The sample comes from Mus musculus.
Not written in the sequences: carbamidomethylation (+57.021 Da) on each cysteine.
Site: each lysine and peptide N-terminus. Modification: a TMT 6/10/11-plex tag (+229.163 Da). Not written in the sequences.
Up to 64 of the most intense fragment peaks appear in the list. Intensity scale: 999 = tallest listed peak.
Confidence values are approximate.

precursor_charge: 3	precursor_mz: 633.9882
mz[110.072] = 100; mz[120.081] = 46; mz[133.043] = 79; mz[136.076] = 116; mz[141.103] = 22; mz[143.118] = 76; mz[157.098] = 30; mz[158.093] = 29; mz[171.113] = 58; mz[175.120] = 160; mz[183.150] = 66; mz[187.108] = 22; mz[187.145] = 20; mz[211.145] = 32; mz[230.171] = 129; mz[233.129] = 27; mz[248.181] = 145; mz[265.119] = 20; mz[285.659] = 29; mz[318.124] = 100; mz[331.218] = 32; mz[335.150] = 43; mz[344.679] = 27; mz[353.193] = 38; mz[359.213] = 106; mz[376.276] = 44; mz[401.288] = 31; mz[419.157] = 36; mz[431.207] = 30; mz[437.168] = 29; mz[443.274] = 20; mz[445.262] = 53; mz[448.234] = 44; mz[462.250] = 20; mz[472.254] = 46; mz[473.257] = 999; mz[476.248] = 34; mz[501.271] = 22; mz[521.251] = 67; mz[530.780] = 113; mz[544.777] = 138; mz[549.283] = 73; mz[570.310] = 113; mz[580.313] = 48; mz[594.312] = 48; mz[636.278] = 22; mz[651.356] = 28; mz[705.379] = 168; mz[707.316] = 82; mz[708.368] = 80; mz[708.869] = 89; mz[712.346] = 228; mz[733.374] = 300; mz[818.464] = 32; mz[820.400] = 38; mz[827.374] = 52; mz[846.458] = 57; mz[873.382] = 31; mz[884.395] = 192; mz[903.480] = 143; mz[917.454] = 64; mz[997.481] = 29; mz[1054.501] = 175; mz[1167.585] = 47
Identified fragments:
mz,ion
175.120,y1
335.150,y2
448.234,y3
549.283,y4
712.346,y5
827.374,y6
884.395,y7
997.481,y8
1054.501,y9
1167.585,y10
359.213,b1
473.257,b2
570.310,b3
733.374,b4
846.458,b5
903.480,b6
158.093,y1-NH3
318.124,y2-NH3
431.207,y3-NH3
331.218,a1
445.262,a2
705.379,a4
818.464,a5
143.118,IG-CO internal
171.113,IG internal
265.119,YT internal
437.168,GN[Deamidated]YT internal
133.043,immonium C(cam)
136.076,immonium Y
230.171,intact tag
Match: ENPYIGLGN[Deamidated]YTLCR
Posterior probability: 99%
Modified residues: deamidation on N9 | Intensity explained: 69% | Bond coverage: 13 of 13 | Protein match: Anoctamin-6 (Ano6, Q6P9J9) | Position in protein: 795-808 | Species: Mus musculus | Observed mass: 1898.943 Da